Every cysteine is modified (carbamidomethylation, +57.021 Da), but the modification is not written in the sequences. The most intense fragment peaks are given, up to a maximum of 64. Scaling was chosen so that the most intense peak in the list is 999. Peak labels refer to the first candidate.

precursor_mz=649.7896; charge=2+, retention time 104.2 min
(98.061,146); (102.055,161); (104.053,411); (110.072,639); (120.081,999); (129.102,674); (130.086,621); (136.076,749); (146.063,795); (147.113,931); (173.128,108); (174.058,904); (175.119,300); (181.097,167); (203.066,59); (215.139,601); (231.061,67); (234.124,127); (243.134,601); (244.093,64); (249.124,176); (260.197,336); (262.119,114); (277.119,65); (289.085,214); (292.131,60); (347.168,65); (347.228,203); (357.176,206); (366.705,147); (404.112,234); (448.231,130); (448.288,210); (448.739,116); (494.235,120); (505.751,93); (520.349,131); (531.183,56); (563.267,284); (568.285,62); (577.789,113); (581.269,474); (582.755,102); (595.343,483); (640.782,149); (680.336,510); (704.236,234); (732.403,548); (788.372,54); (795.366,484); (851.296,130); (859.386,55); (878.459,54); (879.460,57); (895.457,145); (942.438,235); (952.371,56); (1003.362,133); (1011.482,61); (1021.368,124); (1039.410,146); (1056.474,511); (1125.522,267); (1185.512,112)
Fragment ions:
* 147.113 = y1+ +K
* 260.197 = y2+ +I
* 347.228 = y3+ +S
* 595.343 = y5+ +FT
* 732.403 = y6+ +H
* 366.705 = y6++
* 895.457 = y7+ +Y
* 505.751 = y8++ +D
* 1125.522 = y9+ +D
* 563.267 = y9++
* 174.058 = b1+ +[Acetyl]-M
* 289.085 = b2+ +D
* 404.112 = b3+ +D
* 704.236 = b5+ +YH
* 851.296 = b6+ +F
* 129.102 = y1-H2O+
* 130.086 = y1-NH3+
* 1021.368 = b8-H2O+
* 146.063 = a1+
* 640.782 = precursor-H2O++
* 203.066 = DD-CO internal
* 231.061 = DD internal
* 249.124 = FT internal
* 531.183 = DDYH internal
* 104.053 = immonium M
* 110.072 = immonium H
* 120.081 = immonium F
* 136.076 = immonium Y
Ranking:
1. [Acetyl]-MDDYHFTSIK	very strong
Formula: C58H83N13O19S
Error: -0.2 ppm
Intensity explained: 61%
Bond coverage: 9 of 9
Protein match: Myeloid cell nuclear differentiation antigen (MNDA, P41218)

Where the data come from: Origin (species): Homo sapiens. Recorded for this sample: material: peripheral blood mononuclear cell nuclear extract; treatment: none (nuclear proteome); extract: nuclear extract, FASP digest; method: label-free, SAX fractionation; fraction: SAX pH 4. For these spectra the fragmentation method was HCD.